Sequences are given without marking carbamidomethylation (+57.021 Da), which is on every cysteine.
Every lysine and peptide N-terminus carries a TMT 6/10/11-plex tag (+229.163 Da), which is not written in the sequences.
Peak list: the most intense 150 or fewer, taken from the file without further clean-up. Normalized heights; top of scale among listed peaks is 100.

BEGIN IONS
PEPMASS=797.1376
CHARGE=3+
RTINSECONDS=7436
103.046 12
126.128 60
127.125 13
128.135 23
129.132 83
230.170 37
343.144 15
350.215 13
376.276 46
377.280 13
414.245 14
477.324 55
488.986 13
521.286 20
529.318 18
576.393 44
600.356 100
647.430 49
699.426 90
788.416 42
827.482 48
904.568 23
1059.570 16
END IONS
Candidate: DLAAVQMTLLSLGSLAVTK (near certain, 99%)
Modified residues: only the fixed ones; Calculated monoisotopic mass: 2388.4068 Da; Error: -6.6 ppm; Intensity explained: 85%; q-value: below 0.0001; Protein match: Transgelin (tagln2, Q6TGT5); Measured neutral mass: 2388.391 Da; Order taken from the database: D1-A3, M7-T8, L9-L12, G13-L15
Fragment matches: 126.128 reporter | 127.125 reporter | 128.135 reporter | 129.132 reporter | 230.170 intact tag | 376.276 y1 | 377.280 y1 13C | 477.324 y2 | 529.318 b3 | 576.393 y3 | 600.356 b4 | 647.430 y4 | 699.426 b5 | 827.482 b6 | 904.568 y7 | 1059.570 b8

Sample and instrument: Sampled organism(s): Danio rerio. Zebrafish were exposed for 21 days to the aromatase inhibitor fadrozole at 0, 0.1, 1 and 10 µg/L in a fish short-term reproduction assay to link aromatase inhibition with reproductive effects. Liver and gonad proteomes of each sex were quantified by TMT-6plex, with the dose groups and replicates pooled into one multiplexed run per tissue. Recorded for this sample: material: testis; time: 21 days exposure. Proteins were digested with trypsin. Instrument of acquisition: Q Exactive.